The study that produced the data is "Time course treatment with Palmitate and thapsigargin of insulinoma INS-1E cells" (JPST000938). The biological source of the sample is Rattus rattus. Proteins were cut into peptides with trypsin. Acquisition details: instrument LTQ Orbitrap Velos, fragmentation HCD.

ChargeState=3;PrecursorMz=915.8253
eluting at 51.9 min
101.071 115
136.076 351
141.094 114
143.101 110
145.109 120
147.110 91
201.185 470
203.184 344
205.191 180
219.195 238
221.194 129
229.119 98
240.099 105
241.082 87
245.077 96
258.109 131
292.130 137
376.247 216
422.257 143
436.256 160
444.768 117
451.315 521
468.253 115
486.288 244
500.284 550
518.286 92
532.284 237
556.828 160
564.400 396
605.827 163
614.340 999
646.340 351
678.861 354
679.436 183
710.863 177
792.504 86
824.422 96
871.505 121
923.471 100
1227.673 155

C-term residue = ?
Lysine, written K.

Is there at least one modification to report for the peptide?
Yes: an iTRAQ 8-plex tag on the N-terminus, oxidation on M3 and an iTRAQ 8-plex tag on K17.

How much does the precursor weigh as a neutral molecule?
Result 2744.454 Da; calc: (m/z − 1.00728) × 3.

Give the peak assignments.
451.315  y1
564.400  y2
679.436  y3
792.504  y4
376.247  b1
468.253  b5(2+)
532.284  b6(2+)
646.340  b8(2+)
710.863  b9(2+)
871.505  b5-CH4SO
1227.673  b8-CH4SO
101.071  immonium Q
136.076  immonium Y

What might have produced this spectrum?
#1 (itraq8)-ARM(ox)QQQLDEYQELLDIK(itraq8)	99%

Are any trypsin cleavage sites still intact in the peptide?
1: after R2.

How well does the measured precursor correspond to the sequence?
The m/z calculates to 915.8282, so the error is -3.2 ppm.

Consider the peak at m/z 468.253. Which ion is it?
The ion observed at m/z 468.253 is b5(2+). It represents the first 5 residues (ARMQQ), charge 2+.

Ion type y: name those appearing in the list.
y1, y2, y3 and y4.